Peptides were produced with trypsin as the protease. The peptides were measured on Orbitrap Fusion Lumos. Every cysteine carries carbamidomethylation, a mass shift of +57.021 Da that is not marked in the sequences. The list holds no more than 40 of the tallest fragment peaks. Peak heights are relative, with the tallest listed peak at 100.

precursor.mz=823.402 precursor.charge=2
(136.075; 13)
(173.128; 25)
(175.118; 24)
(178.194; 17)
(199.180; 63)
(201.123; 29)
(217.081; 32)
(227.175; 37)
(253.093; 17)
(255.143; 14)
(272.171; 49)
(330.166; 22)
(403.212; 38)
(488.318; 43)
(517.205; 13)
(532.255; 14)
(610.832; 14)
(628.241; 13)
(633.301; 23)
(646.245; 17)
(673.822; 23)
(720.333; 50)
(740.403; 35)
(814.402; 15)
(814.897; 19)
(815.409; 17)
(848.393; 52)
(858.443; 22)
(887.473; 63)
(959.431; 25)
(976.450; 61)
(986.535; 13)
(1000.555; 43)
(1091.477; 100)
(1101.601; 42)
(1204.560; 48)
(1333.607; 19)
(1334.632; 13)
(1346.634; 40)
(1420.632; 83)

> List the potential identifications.
YEDHTIFHDISLR
Match confidence: very high
Other candidates: none found

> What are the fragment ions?
y7	887.473
y4	488.318
y8	1000.555
y9	1101.601
y6	740.403
y1	175.118
precursor-H2O++ isotope	814.897
b5	646.245
precursor-H2O++	814.402
y10-H2O++	610.832
Y immonium	136.075
b5-H2O	628.241